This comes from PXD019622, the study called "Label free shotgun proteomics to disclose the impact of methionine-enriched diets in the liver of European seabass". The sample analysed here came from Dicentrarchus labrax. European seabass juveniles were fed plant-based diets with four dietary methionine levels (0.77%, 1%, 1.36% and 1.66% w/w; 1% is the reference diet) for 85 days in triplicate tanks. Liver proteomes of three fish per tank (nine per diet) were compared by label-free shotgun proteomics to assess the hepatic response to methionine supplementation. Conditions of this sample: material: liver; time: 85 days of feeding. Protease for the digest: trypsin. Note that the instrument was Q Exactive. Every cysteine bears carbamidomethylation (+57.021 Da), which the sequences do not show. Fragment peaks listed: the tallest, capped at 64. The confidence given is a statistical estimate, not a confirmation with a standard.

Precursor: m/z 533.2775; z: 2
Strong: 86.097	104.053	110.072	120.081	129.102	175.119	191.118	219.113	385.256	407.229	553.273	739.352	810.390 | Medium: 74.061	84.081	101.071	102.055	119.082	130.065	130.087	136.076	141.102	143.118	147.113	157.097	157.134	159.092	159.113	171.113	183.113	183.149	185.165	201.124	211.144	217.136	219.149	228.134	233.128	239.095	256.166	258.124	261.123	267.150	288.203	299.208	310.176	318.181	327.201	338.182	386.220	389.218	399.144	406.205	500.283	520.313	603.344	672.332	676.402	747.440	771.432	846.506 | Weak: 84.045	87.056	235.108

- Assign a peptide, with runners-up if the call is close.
  VGVAWFGSSR (confident, 99%)

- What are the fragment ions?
  175.119 -> y(1)+ | 406.205 -> y(4)+ | 553.273 -> y(5)+ | 739.352 -> y(6)+ | 810.390 -> y(7)+ | 157.097 -> b(2)+ | 256.166 -> b(3)+ | 327.201 -> b(4)+ | 129.102 -> a(2)+ | 299.208 -> a(4)+ | 228.134 -> int. GVA | 120.081 -> immonium F | 159.092 -> immonium W
Likely also present: AFVAGVLPYK [z=2] - 147.113 -> y(1)+ | 219.113 -> b(2)+ | 310.176 -> y(2)+ | 318.181 -> b(3)+ | 389.218 -> b(4)+ | 407.229 -> y(3)+ | 520.313 -> y(4)+ | 676.402 -> y(6)+ | 747.440 -> y(7)+ | 846.506 -> y(8)+